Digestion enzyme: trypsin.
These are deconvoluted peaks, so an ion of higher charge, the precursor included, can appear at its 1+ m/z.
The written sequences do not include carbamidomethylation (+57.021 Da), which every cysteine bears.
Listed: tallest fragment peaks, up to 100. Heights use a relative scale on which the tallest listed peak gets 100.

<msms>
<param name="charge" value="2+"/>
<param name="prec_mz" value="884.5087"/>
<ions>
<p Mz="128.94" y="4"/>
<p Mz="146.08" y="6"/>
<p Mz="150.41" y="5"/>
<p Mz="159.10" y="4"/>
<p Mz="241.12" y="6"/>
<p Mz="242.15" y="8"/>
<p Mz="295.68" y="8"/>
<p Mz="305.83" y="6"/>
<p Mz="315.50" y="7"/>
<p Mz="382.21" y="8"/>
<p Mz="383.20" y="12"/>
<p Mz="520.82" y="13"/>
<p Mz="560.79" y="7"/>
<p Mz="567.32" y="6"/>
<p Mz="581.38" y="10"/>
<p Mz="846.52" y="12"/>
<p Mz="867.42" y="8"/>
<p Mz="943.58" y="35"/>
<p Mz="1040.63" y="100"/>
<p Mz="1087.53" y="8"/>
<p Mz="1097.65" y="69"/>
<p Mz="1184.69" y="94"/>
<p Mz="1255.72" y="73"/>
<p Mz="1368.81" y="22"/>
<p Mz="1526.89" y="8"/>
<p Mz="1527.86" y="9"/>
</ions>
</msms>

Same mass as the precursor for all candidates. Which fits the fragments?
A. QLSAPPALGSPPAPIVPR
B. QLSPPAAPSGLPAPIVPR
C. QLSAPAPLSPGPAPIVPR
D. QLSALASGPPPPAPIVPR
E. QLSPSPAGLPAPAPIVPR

Candidate D, QLSALASGPPPPAPIVPR. Matched b and y ions by option: 5 for A, 3 for B, 4 for C, 11 for D and 3 for E.

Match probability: 99%
Explained peaks:
  242.15 b2
  382.21 b4-H2O
  383.20 b4-NH3
  520.82 y10^2+
  567.32 b6-NH3
  581.38 y5
  846.52 y8
  943.58 y9
  1040.63 y10
  1097.65 y11
  1184.69 y12
  1255.72 y13
  1368.81 y14
  1526.89 y16